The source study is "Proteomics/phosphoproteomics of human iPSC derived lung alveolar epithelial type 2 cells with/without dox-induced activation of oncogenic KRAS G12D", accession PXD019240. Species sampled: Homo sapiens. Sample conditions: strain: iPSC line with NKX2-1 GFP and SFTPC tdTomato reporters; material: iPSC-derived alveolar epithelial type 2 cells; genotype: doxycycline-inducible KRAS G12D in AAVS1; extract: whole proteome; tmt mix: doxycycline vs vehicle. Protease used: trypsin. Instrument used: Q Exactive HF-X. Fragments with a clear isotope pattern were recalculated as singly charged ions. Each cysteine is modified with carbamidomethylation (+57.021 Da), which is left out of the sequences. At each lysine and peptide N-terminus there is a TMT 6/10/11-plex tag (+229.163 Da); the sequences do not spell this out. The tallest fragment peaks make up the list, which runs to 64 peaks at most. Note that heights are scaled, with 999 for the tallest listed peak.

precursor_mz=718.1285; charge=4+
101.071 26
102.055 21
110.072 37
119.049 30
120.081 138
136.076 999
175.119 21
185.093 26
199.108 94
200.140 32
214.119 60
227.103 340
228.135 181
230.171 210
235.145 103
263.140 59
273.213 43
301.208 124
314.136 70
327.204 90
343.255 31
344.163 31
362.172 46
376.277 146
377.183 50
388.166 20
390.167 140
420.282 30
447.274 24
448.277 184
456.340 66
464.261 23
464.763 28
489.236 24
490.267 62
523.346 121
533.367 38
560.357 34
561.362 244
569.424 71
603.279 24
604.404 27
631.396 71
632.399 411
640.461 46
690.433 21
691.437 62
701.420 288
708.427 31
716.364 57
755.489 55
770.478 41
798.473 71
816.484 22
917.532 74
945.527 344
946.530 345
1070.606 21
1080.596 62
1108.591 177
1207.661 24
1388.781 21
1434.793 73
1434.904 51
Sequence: ILIADSNNQCVQIFSNDGQFK
P(correct): 90%
Lower-ranked matches: n/a
Formula: C120[13C]8H203N31[15N]2O39S
Monoisotopic mass: 2868.4846 Da
Explained intensity: 15%
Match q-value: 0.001
From protein: Tripartite motif-containing protein 2 (TRIM2, Q9C040)
Residues: 500-520
Neutral mass: 2868.485 Da
Residues whose order the peaks leave open: S6-N8, Q9-D17, G18-Q19
Explained peaks: 230.171 tag ion, 376.277 y1, 120.081 immonium F, 523.346 y2, 569.424 b3, 456.340 b2, 755.489 b5, 640.461 b4, 343.255 b1, 708.427 y4, 101.071 immonium Q, 1070.606 b8